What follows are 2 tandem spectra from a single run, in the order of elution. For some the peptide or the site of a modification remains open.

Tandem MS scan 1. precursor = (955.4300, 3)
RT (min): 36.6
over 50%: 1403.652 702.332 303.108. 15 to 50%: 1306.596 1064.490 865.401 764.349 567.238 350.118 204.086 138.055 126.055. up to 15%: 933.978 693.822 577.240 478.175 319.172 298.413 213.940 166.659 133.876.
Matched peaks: y_3 +SGR at 319.172; y_8 at 764.349; y_9 +T at 865.401; y_11 +AQ at 1064.490; y_14 +GGQ at 1306.596; y_15 +P at 1403.652; y_15^2 at 702.332; b_2 +W(diox)M at 350.118; b_3 +Q at 478.175; b_4 +V at 577.240; y_15-NH3^2 at 693.822
Peptide candidates:
- W(diox)MQVSNPEAGETVPGGQAQTGASTESGR 0.20
- WM(diox)QVSNPEAGETVPGGQAQTGASTESGR 0.15

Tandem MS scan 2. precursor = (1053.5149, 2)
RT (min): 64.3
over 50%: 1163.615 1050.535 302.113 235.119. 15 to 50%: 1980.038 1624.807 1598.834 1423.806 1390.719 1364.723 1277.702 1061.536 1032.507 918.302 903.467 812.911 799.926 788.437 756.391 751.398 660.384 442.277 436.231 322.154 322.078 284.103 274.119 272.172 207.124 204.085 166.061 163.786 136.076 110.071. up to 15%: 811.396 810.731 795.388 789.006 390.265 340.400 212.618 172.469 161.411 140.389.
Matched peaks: y_2 +PR at 272.172; y_4 +GL at 442.277; y_6 +AF at 660.384; y_7 +Q at 788.437; y_8 +D at 903.467; y_9 +F at 1050.535; y_10 +L at 1163.615; b_2 +DW at 302.113; b_2-H2O at 284.103; a_2 at 274.119; int PHS at 322.154; immonium H at 110.071; immonium Y at 136.076
Peptide candidates:
- DWYPHSRLFDQAFGLPR as its M+1 isotope 0.90
Mods: none
Backbone bonds with an ion: 8 of 16
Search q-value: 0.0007
Species: Homo sapiens

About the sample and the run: The sample originates from Homo sapiens. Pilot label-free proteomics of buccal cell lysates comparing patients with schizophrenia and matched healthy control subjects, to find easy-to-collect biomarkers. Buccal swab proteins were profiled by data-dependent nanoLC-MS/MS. The sample was digested using trypsin. Fragment spectra were generated by HCD and measured on Q Exactive HF-X.